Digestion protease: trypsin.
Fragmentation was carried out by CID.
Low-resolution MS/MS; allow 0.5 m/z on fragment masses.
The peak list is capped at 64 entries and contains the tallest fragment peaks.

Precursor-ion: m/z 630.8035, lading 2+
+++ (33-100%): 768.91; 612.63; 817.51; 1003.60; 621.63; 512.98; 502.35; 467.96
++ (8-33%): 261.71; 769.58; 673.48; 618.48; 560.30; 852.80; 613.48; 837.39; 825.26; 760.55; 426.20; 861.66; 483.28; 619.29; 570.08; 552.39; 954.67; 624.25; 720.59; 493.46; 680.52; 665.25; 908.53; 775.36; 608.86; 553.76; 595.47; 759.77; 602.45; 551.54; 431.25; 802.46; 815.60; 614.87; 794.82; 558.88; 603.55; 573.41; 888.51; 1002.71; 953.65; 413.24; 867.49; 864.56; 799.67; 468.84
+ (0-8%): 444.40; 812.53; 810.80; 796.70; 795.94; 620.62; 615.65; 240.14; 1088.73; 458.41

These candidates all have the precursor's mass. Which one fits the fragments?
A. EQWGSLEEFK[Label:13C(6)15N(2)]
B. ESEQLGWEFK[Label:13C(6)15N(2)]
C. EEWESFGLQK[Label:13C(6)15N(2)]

A, i.e. EQWGSLEEFK[Label:13C(6)15N(2)].

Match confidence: confident
Explained peaks: b2-H2O = 240.14, b3-H2O = 426.20, y3 = 431.25, b3 = 444.40, b4-H2O = 483.28, y8 2+ = 502.35, y4 = 560.30, precursor-H2O 2+ = 621.63, y5 = 673.48, y6 = 760.55, a7 = 802.46, b7-H2O = 812.53, y7 = 817.51, y8 = 1003.60, b9-H2O = 1088.73